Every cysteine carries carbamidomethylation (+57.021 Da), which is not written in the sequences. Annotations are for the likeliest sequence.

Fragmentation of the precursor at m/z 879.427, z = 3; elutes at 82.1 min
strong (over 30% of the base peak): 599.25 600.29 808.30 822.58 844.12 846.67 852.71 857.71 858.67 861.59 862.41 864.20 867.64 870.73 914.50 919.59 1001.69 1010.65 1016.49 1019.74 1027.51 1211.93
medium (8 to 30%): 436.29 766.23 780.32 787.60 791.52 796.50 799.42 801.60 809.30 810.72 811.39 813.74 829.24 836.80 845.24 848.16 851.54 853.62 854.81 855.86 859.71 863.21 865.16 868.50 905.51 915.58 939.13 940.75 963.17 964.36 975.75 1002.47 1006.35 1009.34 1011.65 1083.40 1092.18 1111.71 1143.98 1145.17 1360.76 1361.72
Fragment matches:
mz,ion
436.29,y3 +FNR
599.25,y4 +Y
799.42,y6 +SI
914.50,y7 +D
1027.51,y8 +L
846.67,y14++
940.75,y16++ +ST
1211.93,y20++
808.30,y20+++
1016.49,b9
919.59,b16++
963.17,b17++ +S
1019.74,b18++ +I
796.50,b14-H2O++
1010.65,b18-H2O++
1092.18,b19-H2O++
600.29,y4 13C
915.58,y7 13C
Proposed peptide: LTHEYLSTAPFADYLDSIYFNR 99%
Modified residues: none; Chemical formula: C123H174N28O37; Monoisotopic mass: 2635.2595 Da; Explained intensity: 33%; Backbone bonds with an ion: 10 of 21; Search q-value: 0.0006; Source protein: G protein-coupled receptor kinase 6 (Grk6, O70293); Location: 148-169; Order not shown by the fragments: L1-T2, H3-L6, S7-T8, P10-Y14, F20-R22

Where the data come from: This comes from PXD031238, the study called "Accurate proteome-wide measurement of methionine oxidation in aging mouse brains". Sampled organism(s): Mus musculus. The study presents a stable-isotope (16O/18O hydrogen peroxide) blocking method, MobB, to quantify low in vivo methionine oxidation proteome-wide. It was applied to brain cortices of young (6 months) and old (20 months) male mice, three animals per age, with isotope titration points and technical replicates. The protease here was trypsin. The measurements used Orbitrap Fusion Lumos as the mass spectrometer and CID for fragmentation. Fragments were measured at unit resolution, so match them within 0.5 m/z.